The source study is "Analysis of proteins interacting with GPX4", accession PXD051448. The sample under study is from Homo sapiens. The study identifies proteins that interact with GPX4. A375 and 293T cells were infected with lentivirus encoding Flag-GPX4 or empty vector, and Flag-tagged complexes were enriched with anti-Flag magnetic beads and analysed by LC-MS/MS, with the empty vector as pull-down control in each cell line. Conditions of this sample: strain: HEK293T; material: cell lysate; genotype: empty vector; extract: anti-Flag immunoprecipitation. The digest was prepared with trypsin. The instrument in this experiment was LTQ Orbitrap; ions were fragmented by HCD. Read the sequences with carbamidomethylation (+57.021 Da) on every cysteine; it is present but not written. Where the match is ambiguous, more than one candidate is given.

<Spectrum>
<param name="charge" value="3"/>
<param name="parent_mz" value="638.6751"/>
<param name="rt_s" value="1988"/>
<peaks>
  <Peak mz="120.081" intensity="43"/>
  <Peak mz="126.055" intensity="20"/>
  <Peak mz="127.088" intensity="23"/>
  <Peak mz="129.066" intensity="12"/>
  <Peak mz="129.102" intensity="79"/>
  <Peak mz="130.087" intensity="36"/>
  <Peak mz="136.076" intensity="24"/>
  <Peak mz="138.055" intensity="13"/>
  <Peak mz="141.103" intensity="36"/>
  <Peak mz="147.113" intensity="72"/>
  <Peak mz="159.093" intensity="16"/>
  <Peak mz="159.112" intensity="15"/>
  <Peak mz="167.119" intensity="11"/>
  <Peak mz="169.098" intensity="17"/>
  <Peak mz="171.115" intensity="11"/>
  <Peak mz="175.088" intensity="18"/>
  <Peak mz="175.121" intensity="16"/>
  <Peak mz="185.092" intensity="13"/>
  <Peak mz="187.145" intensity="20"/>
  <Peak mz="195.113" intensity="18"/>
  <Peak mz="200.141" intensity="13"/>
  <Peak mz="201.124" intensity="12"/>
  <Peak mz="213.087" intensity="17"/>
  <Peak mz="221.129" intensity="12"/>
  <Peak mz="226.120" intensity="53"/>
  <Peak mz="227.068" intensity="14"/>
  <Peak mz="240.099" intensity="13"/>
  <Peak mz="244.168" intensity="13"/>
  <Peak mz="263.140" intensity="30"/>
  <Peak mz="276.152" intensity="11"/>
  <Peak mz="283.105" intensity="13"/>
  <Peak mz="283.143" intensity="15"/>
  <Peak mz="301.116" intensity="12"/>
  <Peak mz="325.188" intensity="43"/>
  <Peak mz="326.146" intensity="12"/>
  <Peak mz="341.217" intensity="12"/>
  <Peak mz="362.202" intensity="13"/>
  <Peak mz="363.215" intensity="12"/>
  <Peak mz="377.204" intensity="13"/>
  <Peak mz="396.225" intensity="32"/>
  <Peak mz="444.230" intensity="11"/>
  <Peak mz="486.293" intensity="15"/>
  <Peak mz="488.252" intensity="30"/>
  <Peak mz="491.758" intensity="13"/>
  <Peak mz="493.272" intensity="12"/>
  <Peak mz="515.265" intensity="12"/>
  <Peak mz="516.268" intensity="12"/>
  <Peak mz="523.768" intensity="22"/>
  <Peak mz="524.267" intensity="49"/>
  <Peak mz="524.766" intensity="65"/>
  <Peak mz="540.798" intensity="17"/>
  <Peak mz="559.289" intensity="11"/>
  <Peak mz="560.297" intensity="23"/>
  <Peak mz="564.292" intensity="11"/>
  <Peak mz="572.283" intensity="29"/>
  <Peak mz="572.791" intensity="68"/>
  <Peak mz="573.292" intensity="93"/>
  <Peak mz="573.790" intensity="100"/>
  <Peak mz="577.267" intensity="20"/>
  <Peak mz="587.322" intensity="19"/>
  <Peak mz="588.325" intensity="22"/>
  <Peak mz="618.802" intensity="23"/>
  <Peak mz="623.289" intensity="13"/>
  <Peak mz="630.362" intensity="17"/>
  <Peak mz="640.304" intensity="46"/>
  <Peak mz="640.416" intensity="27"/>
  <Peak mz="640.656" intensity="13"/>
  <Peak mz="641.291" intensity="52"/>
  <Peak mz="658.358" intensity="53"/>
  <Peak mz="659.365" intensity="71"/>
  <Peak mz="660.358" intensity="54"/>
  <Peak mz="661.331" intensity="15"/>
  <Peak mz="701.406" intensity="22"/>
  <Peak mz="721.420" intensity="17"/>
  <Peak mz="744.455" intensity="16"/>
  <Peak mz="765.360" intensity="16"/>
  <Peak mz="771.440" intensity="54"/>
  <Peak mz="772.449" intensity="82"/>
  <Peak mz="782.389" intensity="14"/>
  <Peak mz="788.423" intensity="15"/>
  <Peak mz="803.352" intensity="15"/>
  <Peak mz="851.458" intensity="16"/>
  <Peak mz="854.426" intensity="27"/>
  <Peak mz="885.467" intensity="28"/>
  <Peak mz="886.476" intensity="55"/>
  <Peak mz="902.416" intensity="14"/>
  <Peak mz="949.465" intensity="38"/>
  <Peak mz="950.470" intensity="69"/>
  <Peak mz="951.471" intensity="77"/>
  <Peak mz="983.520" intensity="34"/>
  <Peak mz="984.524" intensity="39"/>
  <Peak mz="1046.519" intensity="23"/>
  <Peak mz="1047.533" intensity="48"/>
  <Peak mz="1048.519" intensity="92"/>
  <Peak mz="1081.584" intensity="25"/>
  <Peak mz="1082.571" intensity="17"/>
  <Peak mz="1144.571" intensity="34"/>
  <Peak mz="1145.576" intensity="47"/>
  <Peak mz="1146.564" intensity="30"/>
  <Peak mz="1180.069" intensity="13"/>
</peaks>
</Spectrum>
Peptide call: APQVYVLPPPAEEM[Oxidation]TKK (70%)
Peak identities:
y1-H2O	129.102
y1	147.113
b7	771.440
b6	658.358
y8	949.465
y1-NH3	130.087
a2	141.103
b4	396.225
y10²⁺	572.283
y8-CH4SO	885.467
Y immonium	136.076
y9	1046.519
y9²⁺	523.768
b2	169.098
a6	630.362
b8-NH3	851.458
b5	559.289